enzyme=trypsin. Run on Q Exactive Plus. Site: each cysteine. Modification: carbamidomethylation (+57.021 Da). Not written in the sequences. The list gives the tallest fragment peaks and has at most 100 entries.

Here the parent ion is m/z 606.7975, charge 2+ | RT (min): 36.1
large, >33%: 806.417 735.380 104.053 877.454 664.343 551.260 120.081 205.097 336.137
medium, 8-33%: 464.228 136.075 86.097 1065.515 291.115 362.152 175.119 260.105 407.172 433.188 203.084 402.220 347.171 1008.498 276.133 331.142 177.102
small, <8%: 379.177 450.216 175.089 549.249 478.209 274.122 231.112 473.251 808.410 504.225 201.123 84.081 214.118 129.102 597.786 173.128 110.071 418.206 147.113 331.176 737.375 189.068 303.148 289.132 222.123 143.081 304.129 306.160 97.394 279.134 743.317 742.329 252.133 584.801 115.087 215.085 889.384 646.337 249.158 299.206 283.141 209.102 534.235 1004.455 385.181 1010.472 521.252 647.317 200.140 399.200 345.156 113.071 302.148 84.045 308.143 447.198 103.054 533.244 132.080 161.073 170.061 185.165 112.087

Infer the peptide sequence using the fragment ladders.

Precursor m/z 606.7975, charge 2+, neutral mass 1211.580 Da.

y series (read from the C-terminus; start 19.018, water plus a proton):
y1 175.119: +156.101 = R
y2 306.160: +131.041 = M
y4 464.228: +158.068 = perhaps A + S, or G + T (order unknown)
y5 551.260: +87.032 = S
y6 664.343: +113.083 = L/I
y7 735.380: +71.037 = A
y8 806.417: +71.037 = A
y9 877.454: +71.037 = A
y10 1008.498: +131.044 = M
y11 1065.515: +57.017 = G
Interval from the last y ion to the full peptide (MH+): 147.07 = F

b ladder as read from the N-terminus, with a proton (1.007) as the base:
b2 205.097: +204.090 = perhaps F + G (order unknown)
b3 336.137: +131.040 = M
b4 407.172: +71.035 = A
b5 478.209: +71.037 = A
b6 549.249: +71.040 = A

Reading, N- to C-terminus: FGMAAALS[158.068]MR (unresolved stretches are given as masses). Read L as L or I.

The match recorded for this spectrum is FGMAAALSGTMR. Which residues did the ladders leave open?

- GT: calculated 158.069, observed 158.068
The whole peptide comes to 1211.579 Da, against 1211.580 measured.

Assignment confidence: very strong
Annotated peaks: y1 175.119, y2 306.160, y4 464.228, y5 551.260, y6 664.343, y7 735.380, y8 806.417, y9 877.454, y10 1008.498, y11 1065.515, b2 205.097, b3 336.137, b4 407.172, b5 478.209, b6 549.249, y2-NH3 289.132, y4-NH3 447.198, y5-H2O 533.244, y5-NH3 534.235, y6-H2O 646.337, y6-NH3 647.317, a2 177.102, a3 308.143, a4 379.177, a5 450.216, a6 521.252, prec-H2O++ 597.786, int. AA-CO 115.087, int. AA 143.081, int. GM-CO 161.073, int. LS-CO 173.128, int. MA-CO 175.089, int. GM 189.068, int. LS 201.123, int. MA 203.084, int. AAA 214.118, int. GMA 260.105, int. MAA 274.122, int. GMAA 331.142, int. MAAA 345.156, immonium L/I 86.097, immonium M 104.053, immonium R-NH3 112.087, immonium F 120.081